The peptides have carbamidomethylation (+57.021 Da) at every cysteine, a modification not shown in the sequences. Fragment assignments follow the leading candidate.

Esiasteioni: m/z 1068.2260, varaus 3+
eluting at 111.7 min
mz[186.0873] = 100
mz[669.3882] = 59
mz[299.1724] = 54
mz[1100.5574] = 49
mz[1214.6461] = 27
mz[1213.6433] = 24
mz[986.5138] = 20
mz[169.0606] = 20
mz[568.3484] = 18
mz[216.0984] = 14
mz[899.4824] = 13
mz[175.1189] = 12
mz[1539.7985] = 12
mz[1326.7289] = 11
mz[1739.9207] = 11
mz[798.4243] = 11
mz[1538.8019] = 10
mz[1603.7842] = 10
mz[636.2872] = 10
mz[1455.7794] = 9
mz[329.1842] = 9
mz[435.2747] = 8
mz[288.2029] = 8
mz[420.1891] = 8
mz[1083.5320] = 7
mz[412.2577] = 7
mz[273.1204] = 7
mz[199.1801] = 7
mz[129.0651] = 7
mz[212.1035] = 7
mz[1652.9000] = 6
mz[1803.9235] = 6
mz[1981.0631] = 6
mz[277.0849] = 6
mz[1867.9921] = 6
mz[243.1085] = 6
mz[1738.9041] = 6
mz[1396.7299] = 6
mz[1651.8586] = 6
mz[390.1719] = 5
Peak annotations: 186.0873 [b2]; 669.3882 [y5]; 299.1724 [b3]; 1100.5574 [y9]; 1214.6461 [y10 iso1]; 1213.6433 [y10]; 986.5138 [y8]; 169.0606 [b2-NH3]; 216.0984 [int(SQ)]; 899.4824 [y7]; 175.1189 [y1]; 1539.7985 [y13-CH4SO iso1]; 1326.7289 [y11]; 798.4243 [y6]; 1538.8019 [y13-CH4SO]; 1455.7794 [y12]; 329.1842 [int(LSQ)]; 435.2747 [y3]; 288.2029 [y2]; 420.1891 [int(GSQF)]; 1083.5320 [y9-NH3]; 412.2577 [b4]; 273.1204 [int(GSQ)]; 277.0849 [int(M[Oxidation]E)]; 390.1719 [int(LM[Oxidation]E)]
Peptide matches:
  GQLIGSQFLSQLQSLM[Oxidation]ELINSTEPHFIR (prob. 99%)
Modified residues: oxidation on M16
Molecular formula: C142H228N38O44S
Calculated monoisotopic mass: 3201.6492 Da
Precursor error: +2.2 ppm
Matched intensity: 81%
Cleavages seen: 14 of 27
Organism: Toxoplasma gondii
Stretches of unproven order: G1-Q2, G5-M16, P24-H25

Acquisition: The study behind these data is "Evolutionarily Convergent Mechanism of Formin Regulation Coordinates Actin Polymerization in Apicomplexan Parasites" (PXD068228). In terms of species, the sample is from Toxoplasma gondii ME49. The sample: strain: ME49; extract: in-gel tryptic digest. Digestion protease: trypsin. The data come from Orbitrap Eclipse.